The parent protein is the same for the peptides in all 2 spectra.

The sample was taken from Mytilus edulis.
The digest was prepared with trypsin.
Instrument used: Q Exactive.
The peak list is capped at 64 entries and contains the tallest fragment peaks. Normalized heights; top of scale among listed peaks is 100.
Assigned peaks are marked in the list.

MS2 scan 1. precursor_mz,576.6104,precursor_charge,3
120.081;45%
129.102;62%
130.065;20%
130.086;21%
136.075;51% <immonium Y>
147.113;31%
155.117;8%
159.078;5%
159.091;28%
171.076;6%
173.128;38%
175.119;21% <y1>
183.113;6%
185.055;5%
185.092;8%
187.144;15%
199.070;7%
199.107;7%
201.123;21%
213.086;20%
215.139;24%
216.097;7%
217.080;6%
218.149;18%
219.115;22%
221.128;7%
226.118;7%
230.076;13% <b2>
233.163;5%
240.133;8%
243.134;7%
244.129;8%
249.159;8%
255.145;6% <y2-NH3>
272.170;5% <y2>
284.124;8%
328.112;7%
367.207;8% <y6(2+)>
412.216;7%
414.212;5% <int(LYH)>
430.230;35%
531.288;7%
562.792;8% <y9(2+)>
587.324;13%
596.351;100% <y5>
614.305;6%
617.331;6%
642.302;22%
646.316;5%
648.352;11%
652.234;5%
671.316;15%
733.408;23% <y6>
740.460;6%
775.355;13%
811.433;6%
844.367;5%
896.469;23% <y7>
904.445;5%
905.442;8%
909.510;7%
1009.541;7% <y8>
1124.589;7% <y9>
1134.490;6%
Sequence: NDC[Carbamidomethyl]TLDLYHPNIPR
Reliability: 99%

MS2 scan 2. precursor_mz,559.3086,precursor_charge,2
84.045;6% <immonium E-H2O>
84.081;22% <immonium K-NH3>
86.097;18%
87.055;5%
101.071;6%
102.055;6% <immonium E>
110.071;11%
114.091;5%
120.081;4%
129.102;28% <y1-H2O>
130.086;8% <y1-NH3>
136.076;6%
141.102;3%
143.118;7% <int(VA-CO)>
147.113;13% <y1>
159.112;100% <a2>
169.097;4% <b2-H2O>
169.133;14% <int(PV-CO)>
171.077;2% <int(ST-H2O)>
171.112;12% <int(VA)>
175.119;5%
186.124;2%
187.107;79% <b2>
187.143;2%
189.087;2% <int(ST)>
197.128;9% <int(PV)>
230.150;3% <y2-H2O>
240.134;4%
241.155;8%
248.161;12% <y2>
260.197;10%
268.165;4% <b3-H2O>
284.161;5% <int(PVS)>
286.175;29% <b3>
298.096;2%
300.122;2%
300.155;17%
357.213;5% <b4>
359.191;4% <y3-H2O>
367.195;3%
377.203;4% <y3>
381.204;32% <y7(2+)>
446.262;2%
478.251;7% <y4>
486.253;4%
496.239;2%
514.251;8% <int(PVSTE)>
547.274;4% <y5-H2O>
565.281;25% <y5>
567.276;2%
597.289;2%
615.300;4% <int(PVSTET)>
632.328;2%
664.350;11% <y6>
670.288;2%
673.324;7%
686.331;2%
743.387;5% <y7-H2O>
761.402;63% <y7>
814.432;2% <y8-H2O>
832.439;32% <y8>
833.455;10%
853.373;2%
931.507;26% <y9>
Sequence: SVVAPVSTETK
Reliability: 99%

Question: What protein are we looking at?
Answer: PCME (MEDL_7284, A0A8S3QC97).

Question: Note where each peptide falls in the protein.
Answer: NDCTLDLYHPNIPR (128-141), SVVAPVSTETK (293-303).

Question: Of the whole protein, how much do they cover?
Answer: They cover 25 of 547 residues (5%).